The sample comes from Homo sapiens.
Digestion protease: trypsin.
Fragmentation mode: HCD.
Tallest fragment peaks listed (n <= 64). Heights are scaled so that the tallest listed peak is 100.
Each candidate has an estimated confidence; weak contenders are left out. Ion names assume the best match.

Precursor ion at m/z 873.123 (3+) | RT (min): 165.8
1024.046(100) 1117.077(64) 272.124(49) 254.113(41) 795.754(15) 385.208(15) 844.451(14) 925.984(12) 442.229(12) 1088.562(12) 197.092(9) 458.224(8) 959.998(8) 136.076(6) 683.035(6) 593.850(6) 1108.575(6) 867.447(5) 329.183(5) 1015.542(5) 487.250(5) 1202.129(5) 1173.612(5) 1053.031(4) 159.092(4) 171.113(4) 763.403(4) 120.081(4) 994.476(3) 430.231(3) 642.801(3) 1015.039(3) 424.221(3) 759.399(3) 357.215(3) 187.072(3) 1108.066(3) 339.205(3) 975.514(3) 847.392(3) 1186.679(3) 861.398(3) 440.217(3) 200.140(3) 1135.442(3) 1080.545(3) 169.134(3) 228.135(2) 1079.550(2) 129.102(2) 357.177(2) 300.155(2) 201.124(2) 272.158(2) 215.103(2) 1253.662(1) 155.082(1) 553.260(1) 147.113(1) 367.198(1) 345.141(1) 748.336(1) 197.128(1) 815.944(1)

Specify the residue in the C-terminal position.
It is lysine (K).

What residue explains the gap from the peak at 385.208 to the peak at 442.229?
The match is glycine (G): gap 57.021, residue mass 57.021.

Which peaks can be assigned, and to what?
y1-H2O 129.10 | immonium Y 136.08 | y1 147.11 | int(PV-CO) 169.13 | int(GL) 171.11 | int(GE) 187.07 | b2-H2O 197.09 | int(PV) 197.13 | int(LS) 201.12 | b2 215.10 | int(GLG) 228.14 | b3-H2O 254.11 | b3 272.12 | int(TGL) 272.16 | int(LGE) 300.16 | int(TGLG) 329.18 | int(GLGE) 357.18 | a4 357.22 | b4-H2O 367.20 | b4 385.21 | b5-H2O 424.22 | b5 442.23 | b6-H2O 553.26 | y10++ 593.85 | y13++ 759.40 | y14++ 815.94 | y15++ 844.45 | precursor-NH3+++ 867.45 | y16++ 925.98 | y17++ 975.51 | y18-H2O++ 1015.04 | y18-H2O++ isotope 1015.54 | y18++ 1024.05 | y19++ 1088.56 | y20-H2O++ 1108.07 | y20-H2O++ isotope 1108.58 | y20++ 1117.08 | y21++ 1173.61 | y10 1186.68 | y22++ 1202.13

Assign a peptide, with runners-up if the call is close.
(ac)-ATGLGEPVYGLSEDEGESRILRVK (99%)

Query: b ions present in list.
b2, b3, b4 and b5.

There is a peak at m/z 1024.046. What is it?
The peak at m/z 1024.046 is the ion y18++, which here means the last 18 residues (PVYGLSEDEGESRILRVK), charge 2+.